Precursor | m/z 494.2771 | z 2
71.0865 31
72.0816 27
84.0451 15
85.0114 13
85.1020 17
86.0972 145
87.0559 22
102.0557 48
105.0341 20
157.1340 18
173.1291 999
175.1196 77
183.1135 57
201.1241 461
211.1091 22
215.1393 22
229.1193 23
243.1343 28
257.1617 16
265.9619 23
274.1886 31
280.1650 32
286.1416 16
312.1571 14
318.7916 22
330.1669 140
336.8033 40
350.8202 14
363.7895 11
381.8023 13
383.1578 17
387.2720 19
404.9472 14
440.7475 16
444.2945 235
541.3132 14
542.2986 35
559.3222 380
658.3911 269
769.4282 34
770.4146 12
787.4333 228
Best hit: SLEVN(+0.98)GLVR
Certainty: 99%
Elemental formula: C42H74N12O15
Monoisotopic mass: 986.5397 Da
Mass error: -0.0 ppm
Explained intensity: 92%
Bonds covered: 7 of 8
Neutral mass: 986.540 Da
Assignments: 173.1291 (a(2)), 201.1241 (b(2)), 559.3222 (y(5)), 658.3911 (y(6)), 444.2945 (y(4)), 787.4333 (y(7)), 86.0972 (imm. L/I), 330.1669 (b(3)), 175.1196 (y(1)), 183.1135 (b(2)-H2O), 102.0557 (imm. E), 542.2986 (y(5)-NH3), 769.4282 (y(7)-H2O), 280.1650 (y(5)++), 274.1886 (y(2)), 243.1343 (internal-LE), 72.0816 (imm. V), 229.1193 (internal-EV), 215.1393 (internal-LE-CO), 211.1091 (internal-EV-H2O), 387.2720 (y(3)), 257.1617 (y(2)-NH3), 286.1416 (internal-N(+0.98)GL), 84.0451 (imm. E-H2O), 312.1571 (b(3)-H2O), 770.4146 (y(7)-NH3)

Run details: Species in the dataset: Leishmania tarentolae and Trypanosoma cruzi strain CL Brener. Proteins were subjected to digestion with trypsin. Data acquired on Q Exactive.